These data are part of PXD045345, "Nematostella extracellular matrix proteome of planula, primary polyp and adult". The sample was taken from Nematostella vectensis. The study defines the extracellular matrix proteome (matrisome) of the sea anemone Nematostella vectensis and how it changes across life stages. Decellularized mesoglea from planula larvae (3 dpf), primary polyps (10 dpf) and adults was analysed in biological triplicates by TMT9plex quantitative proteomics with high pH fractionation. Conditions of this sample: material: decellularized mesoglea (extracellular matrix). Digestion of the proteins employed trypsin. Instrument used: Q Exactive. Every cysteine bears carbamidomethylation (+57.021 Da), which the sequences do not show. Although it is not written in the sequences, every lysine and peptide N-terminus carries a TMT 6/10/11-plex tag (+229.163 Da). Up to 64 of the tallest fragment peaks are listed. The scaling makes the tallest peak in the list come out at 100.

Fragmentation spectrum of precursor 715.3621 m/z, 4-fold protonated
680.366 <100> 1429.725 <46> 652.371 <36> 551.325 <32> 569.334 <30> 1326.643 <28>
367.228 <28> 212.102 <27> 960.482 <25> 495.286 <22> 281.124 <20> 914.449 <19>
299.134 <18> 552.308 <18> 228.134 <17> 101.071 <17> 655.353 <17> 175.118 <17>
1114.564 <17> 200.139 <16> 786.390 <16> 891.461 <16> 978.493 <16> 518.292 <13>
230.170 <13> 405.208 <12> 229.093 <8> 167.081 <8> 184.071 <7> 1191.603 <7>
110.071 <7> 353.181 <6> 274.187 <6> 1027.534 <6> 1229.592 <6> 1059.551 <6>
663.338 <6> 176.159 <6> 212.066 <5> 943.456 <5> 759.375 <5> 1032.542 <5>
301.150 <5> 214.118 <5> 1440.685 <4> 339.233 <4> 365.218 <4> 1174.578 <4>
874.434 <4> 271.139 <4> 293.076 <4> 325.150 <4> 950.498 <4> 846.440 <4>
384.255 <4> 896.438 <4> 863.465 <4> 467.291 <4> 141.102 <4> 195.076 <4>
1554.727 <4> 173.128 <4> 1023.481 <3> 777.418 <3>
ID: HQGQPNSVNLNNPDSIQMHLETR
Probability: 99%
Modified residues: only the fixed ones
Chemical formula: C116[13C]4H193N38[15N]O40S
Error: +3.5 ppm
Share of listed intensity explained: 76%
Cleavages seen: 20 of 22
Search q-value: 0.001
Protein's organism: Nematostella vectensis
Measured neutral mass: 2857.419 Da
Assignments: {"101.071": "immonium Q", "110.071": "immonium H", "175.118": "y1", "200.139": "internal-NL-CO", "212.102": "internal-PN", "214.118": "internal-VN", "228.134": "internal-NL", "229.093": "internal-NN", "230.170": "cleaved tag", "281.124": "internal-PNS-H2O", "299.134": "internal-PNS", "301.150": "internal-NSV", "339.233": "a1", "367.228": "b1", "405.208": "y3", "467.291": "a2", "495.286": "b2", "518.292": "y4", "552.308": "b3", "652.371": "a4", "655.353": "y5", "663.338": "b4-NH3", "680.366": "b4", "777.418": "b5", "786.390": "y6", "863.465": "a6", "874.434": "b6-NH3", "891.461": "b6", "896.438": "y7-H2O", "914.449": "y7", "950.498": "a7", "960.482": "b7-H2O", "978.493": "b7", "1027.534": "y8", "1059.551": "b8-H2O", "1114.564": "y9", "1174.578": "b9-NH3", "1191.603": "b9", "1229.592": "y10", "1326.643": "y11", "1440.685": "y12", "1554.727": "y13"}